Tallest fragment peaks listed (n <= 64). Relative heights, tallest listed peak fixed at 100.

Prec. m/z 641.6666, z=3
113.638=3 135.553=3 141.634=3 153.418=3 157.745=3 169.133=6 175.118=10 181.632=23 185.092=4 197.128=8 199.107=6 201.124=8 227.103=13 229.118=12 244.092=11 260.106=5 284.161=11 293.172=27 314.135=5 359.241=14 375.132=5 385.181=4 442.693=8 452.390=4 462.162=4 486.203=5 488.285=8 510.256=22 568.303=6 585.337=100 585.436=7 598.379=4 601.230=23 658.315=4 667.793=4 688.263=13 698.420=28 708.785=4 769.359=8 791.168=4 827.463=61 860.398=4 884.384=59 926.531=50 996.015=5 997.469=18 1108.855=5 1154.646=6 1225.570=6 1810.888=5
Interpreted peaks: 175.118 = y1 +R | 359.241 = y3 +IA | 488.285 = y4 +E | 585.337 = y5 +P | 293.172 = y5^2+ | 698.420 = y6 +L | 827.463 = y7 +E | 926.531 = y8 +V | 1154.646 = y10 +DI | 197.128 = b2 +PV | 284.161 = b3 +S | 510.256 = b5 +PE | 769.359 = b7 +MQ | 884.384 = b8 +D | 997.469 = b9 +I | 1225.570 = b11 +VE | 169.133 = a2 | 185.092 = internal SP | 199.107 = internal PE-28 | 201.124 = internal DI-28 | 227.103 = internal PE | 229.118 = internal DI | 244.092 = internal QD | 260.106 = internal MQ | 314.135 = internal SPE | 375.132 = internal MQD | 486.203 = internal PEMQ | 601.230 = internal PEMQD
Possible sequences:
1. PVSPEMQDIVELPEIAR (99%)
Mods: none | Chemical formula: C84H139N21O28S | Monoisotopic mass: 1921.9819 Da | Error: -2.0 ppm | Precursor neutral mass: 1921.978 Da | Order not fixed by the main ion series: P1-V2, P4-E5, M6-Q7, I15-A16

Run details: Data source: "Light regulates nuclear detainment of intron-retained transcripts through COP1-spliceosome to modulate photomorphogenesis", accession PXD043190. Source species: Arabidopsis thaliana. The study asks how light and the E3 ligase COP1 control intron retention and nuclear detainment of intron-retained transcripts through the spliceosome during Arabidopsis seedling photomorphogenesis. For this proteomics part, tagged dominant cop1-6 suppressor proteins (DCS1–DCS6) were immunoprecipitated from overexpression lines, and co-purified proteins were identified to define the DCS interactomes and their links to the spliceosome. Sample conditions: genotype: DCS1 overexpression (YFP tag); treatment: immunoprecipitation bait DCS1 (YFP tag). Digested with trypsin. Tandem mass spectra were obtained on Orbitrap Fusion by means of HCD fragmentation.